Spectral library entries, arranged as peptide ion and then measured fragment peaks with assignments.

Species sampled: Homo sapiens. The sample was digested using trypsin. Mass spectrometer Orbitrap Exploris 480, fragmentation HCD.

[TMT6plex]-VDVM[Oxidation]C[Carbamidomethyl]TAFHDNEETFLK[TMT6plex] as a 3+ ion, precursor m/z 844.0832
110.071;1.000 "imm H"
120.081;0.464 "imm F"
230.170;0.693 "whole tag"
248.181;0.187
253.093;0.160 "int. HD"
285.135;0.093 "int. FH"
301.245;0.104 "a1"
376.275;0.513 "y1"
444.266;0.301 "b2"
489.362;0.332 "y2"
496.178;0.103 "int. HDNE"
515.340;0.189 "a3"
531.263;0.423
543.334;0.290 "b3"
636.428;0.329 "y3"
679.323;0.203
681.347;0.162 "y9(2+)"
690.367;0.149 "b4"
737.479;0.384 "y4"
743.338;0.380
786.407;0.105 "b5-64"
800.862;0.107
816.411;0.137
817.078;0.098
817.398;0.097
822.757;0.130
823.081;0.120
866.528;0.266 "y5"
867.509;0.098
887.452;0.156 "b6-64"
958.484;0.327 "b7-64"
995.550;0.182 "y6"
1022.483;0.163 "b7"
1077.557;0.092
1105.550;0.296 "b8-64"
1109.599;0.234 "y7"
1169.557;0.106 "b8"
1207.628;0.103 "y8-17"
1224.637;0.332 "y8"
1361.699;0.133 "y9"
P(correct): 99%

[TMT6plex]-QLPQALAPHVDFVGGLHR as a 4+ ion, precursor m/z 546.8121
110.071;0.243 "imm H"
115.087;0.154
120.081;0.400 "imm F"
166.061;0.076
175.119;0.238 "y1"
185.129;0.058 "int. AL"
207.124;0.106 "int. PH-28"
209.140;0.060 "int. HV-28"
226.118;0.106 "int. PQ"
230.170;0.111 "whole tag"
235.119;0.305 "int. PH"
237.136;0.084 "int. HV"
284.687;0.062
293.201;0.057
330.234;0.081 "a1"
348.716;0.052
358.229;0.646 "b1"
376.276;0.082
380.217;0.074
380.724;0.269
443.318;0.118 "a2"
449.215;0.107 "int. PHVD"
471.313;1.000 "b2"
473.327;0.071
539.305;0.359 "y5"
568.800;0.128 "y10(2+)"
617.329;0.140 "y11(2+)"
638.375;0.078 "y6"
685.436;0.082
696.424;0.146 "b4"
700.396;0.058 "b11(2+)"
767.460;0.138 "b5"
785.442;0.182 "y7"
796.465;0.067
813.495;0.104
900.468;0.367 "y8"
951.589;0.073 "b7"
999.537;0.282 "y9"
1136.591;0.087 "y10"
1233.647;0.118 "y11"
P(correct): 99%

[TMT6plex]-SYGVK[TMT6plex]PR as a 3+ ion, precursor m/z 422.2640
110.071;0.410
112.087;0.177 "imm R-17"
115.086;0.100
136.075;0.189 "imm Y"
140.082;0.142
158.092;0.117 "y1-17"
175.119;0.463 "y1"
188.159;0.078
212.139;0.082
230.170;1.000 "whole tag"
248.180;0.685
255.145;0.425 "y2-17"
272.171;0.272 "y2"
317.202;0.151 "b1"
345.199;0.089
374.259;0.115
376.273;0.144
393.262;0.093 "y5(2+)"
416.255;0.089 "prec-18(3+)"
474.792;0.201 "y6(2+)"
475.303;0.140
480.270;0.135
483.312;0.489
497.309;0.772 "b5(2+)"
510.251;0.078
511.320;0.088
518.309;0.258
537.286;0.511 "b3"
545.321;0.162
553.828;0.554
554.329;0.976
608.360;0.109 "a4"
636.358;0.227 "b4"
653.380;0.171
836.487;0.085
838.498;0.112
948.535;0.209
950.524;0.240
954.542;0.236
956.544;0.139
P(correct): 99%